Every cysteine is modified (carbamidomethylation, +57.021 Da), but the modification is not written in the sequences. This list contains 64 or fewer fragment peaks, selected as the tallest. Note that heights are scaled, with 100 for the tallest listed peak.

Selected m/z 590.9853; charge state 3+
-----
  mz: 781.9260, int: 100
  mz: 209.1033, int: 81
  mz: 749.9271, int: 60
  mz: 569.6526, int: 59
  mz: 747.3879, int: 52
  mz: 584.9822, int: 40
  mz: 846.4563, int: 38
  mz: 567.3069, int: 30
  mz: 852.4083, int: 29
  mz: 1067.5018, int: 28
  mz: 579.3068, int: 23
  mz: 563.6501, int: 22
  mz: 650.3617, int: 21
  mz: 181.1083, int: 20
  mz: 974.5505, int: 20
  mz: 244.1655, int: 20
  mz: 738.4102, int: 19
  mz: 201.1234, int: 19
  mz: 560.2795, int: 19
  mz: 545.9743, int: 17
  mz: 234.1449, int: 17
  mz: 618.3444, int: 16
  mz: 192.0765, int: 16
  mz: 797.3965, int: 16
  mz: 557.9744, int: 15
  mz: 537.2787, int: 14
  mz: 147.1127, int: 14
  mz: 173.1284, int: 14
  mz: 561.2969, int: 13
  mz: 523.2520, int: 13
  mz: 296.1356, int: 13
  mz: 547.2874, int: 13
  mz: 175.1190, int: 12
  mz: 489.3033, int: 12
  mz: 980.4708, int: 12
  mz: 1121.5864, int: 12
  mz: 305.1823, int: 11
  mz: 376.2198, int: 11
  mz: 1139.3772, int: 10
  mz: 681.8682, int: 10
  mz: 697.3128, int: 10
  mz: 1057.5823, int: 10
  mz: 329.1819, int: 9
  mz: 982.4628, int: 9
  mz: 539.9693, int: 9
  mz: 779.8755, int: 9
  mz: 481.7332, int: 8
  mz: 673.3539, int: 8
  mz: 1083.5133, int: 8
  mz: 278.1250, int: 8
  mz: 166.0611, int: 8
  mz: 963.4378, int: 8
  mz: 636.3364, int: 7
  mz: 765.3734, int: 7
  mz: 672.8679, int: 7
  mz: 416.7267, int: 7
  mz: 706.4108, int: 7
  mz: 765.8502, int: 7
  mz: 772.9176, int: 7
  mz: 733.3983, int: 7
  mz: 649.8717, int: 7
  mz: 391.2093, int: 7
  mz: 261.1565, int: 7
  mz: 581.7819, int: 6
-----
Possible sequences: {"AHSIQIM[+15.9949]KVEEIAASK": 0.99}
Molecular formula: C76H131N21O25S; Cleavages seen: 15 of 15; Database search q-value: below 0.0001; Order not fixed by the main ion series: none
Fragment ions: 147.1127 [y1]; 234.1449 [y2]; 305.1823 [y3]; 376.2198 [y4]; 489.3033 [y5]; 618.3444 [y6]; 747.3879 [y7]; 846.4563 [y8]; 974.5505 [y9]; 1121.5864 [y10]; 561.2969 [y10 2+]; 681.8682 [y12 2+]; 738.4102 [y13 2+]; 781.9260 [y14 2+]; 567.3069 [y15 3+]; 209.1033 [b2]; 296.1356 [b3]; 537.2787 [b5]; 650.3617 [b6]; 797.3965 [b7]; 1057.5823 [y10-CH4SO]; 649.8717 [y12-CH4SO 2+]; 672.8679 [y12-H2O 2+]; 673.3539 [y12-NH3 2+]; 706.4108 [y13-CH4SO 2+]; 749.9271 [y14-CH4SO 2+]; 772.9176 [y14-H2O 2+]; 278.1250 [b3-H2O]; 391.2093 [b4-H2O]; 733.3983 [b7-CH4SO]; 181.1083 [a2]; 569.6526 [precursor-CH4SO 3+]; 584.9822 [precursor-H2O 3+]; 173.1284 [SI-CO internal]; 201.1234 [SI internal]; 329.1819 [SIQ internal]

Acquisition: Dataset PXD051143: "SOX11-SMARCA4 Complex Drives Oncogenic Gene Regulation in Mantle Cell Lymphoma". The sample analysed here came from Homo sapiens. Recorded for this sample: strain: JVM2; material: nuclear protein extract; genotype: BioID2-SOX11 fusion; treatment: doxycycline 0.1 ug/mL and biotin 50 uM; time: 24 h; extract: streptavidin pull-down of biotinylated proteins. Digest: trypsin. Fragment spectra were generated by HCD and measured on Orbitrap Fusion Lumos.